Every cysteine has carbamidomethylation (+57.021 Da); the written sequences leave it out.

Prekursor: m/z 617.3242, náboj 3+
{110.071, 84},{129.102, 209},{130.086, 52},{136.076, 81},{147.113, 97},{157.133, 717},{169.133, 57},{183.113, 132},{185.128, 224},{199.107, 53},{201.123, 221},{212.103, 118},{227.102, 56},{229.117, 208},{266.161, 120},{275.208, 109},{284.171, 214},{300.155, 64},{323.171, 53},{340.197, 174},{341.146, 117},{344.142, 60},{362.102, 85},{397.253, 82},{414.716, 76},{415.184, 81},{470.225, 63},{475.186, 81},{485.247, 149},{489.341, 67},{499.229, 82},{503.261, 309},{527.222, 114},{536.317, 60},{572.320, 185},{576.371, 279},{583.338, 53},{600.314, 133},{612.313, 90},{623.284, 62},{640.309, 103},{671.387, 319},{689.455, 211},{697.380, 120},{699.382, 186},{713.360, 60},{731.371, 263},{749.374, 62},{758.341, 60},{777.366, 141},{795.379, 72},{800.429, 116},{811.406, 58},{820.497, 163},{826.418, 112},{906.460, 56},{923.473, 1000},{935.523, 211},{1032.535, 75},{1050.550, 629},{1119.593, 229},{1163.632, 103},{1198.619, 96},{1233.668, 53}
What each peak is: 110.071 is imm(H) | 129.102 is y1-18 | 130.086 is y1-17 | 136.076 is imm(Y) | 147.113 is y1 | 201.123 is a2 | 229.117 is b2 | 266.161 is y2-18 | 284.171 is y2 | 340.197 is PNK internal | 341.146 is PEN internal | 397.253 is y3 | 414.716 is b7(2+) | 503.261 is y8-17(2+) | 527.222 is PENW internal | 583.338 is y4 | 600.314 is PNKYP internal | 640.309 is PENWL internal | 697.380 is y5 | 699.382 is PNKYPV internal | 713.360 is b6-18 | 731.371 is b6 | 777.366 is PENWLH internal | 826.418 is y6 | 923.473 is y7 | 1119.593 is y9
Assignment: LDPNKYPVPENWLHK [0.99]
Modifications: none; Molecular formula: C87H128N22O23; Explained intensity: 47%; Backbone bonds with an ion: 10 of 14; Neutral mass: 1848.951 Da; Residues whose order the peaks leave open: L1-D2, P3-Y6
Likely interfering peptide: ALDDMISTLKK (2+), giving 185.128 is b2 | 275.208 is y2 | 300.155 is b3 | 415.184 is b4 | 489.341 is y4 | 576.371 is y5 | 689.455 is y6 | 820.497 is y7 | 935.523 is y8 | 1050.550 is y9 | 1163.632 is y10

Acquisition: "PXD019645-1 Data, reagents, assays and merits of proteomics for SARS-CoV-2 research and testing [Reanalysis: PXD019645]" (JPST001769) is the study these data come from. Proteolysis was carried out with trypsin. Measurements were performed with Orbitrap Fusion Lumos as the instrument.